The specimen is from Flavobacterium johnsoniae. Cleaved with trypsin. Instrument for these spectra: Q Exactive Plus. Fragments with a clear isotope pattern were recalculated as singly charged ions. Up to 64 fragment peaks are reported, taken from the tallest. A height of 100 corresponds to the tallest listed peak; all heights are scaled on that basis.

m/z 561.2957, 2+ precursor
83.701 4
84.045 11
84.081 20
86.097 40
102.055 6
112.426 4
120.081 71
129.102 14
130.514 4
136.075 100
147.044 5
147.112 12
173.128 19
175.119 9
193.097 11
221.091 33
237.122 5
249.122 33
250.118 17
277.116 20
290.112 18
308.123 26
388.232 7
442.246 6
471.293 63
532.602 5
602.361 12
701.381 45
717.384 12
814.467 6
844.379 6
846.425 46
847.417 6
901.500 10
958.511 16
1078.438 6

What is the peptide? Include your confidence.
YGSLTEPNIK - almost certain, 99%

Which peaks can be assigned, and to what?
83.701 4 unknown
84.045 11 imm(E-H2O)
84.081 20 imm(K-NH3)
86.097 40 imm(L/I)
102.055 6 imm(E)
112.426 4 unknown
120.081 71 unknown
129.102 14 y1-H2O
130.514 4 unknown
136.075 100 imm(Y)
147.044 5 unknown
147.112 12 y1
173.128 19 unknown
175.119 9 unknown
193.097 11 a2
221.091 33 b2
237.122 5 unknown
249.122 33 unknown
250.118 17 unknown
277.116 20 unknown
290.112 18 b3-H2O
308.123 26 b3
388.232 7 unknown
442.246 6 y8-H2O^2
471.293 63 y4
532.602 5 unknown
602.361 12 unknown
701.381 45 y6
717.384 12 unknown
814.467 6 y7
844.379 6 b8-H2O
846.425 46 unknown
847.417 6 unknown
901.500 10 y8
958.511 16 y9
1078.438 6 unknown

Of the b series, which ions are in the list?
b2 and b3.

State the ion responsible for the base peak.
Assignment for m/z 136.075: imm(Y), i.e. the immonium ion of tyrosine.

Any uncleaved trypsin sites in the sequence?
Zero missed sites.